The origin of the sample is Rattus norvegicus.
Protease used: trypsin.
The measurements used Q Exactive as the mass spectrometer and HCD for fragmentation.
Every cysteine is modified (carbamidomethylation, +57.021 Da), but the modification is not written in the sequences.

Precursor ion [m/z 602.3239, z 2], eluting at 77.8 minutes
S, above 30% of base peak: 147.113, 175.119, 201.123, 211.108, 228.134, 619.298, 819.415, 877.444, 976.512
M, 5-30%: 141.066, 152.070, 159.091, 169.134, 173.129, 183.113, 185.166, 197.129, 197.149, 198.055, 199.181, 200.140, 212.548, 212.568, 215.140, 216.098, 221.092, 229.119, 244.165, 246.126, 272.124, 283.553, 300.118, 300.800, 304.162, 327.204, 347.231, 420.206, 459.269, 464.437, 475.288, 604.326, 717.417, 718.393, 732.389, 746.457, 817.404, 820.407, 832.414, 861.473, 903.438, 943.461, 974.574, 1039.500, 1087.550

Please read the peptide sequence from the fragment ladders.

From precursor m/z 602.3239 and charge 2+, the neutral mass comes to 1202.633 Da.

With water plus a proton (19.018) as the starting point, the y ladder from the C-terminus reads:
y1 147.113: +128.095 = K
y3 347.231: +200.118 = a gap that fits L/I + S, or T + V (order open)
y4 475.288: +128.057 = Q
y5 604.326: +129.038 = E
y6 717.417: +113.091 = L/I
y7 877.444: +160.027 = C(+57.02)
y8 976.512: +99.068 = V
From: last y ion; to: whole peptide (MH+); difference: 227.13 = a gap that fits A + R, or L/I + N, or Q + V (order open)

From a start of one proton (1.007), the b ions read from the N-terminal end:
b2 228.134: +227.127 = a gap that fits A + R, or L/I + N, or Q + V (order open)
b3 327.204: +99.070 = V

Reading, N- to C-terminus: {227.127}VCLEQ{200.118}K (unresolved stretches are given as masses). Leu and Ile weigh the same, so both are written L.

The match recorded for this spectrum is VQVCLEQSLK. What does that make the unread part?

The gap of 227.127 is VQ, calculated 227.127.
The gap of 200.118 is SL, calculated 200.116.
Its calculated mass is 1202.633 Da, and the precursor gives 1202.633.

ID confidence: 99%
Labelled peaks:
147.113: y1
173.129: int SL-CO
183.113: int SL-H2O
200.140: a2
201.123: int SL
211.108: b2-NH3
216.098: int QS
228.134: b2
327.204: b3
347.231: y3
475.288: y4
604.326: y5
717.417: y6
877.444: y7
976.512: y8
1087.550: y9-NH3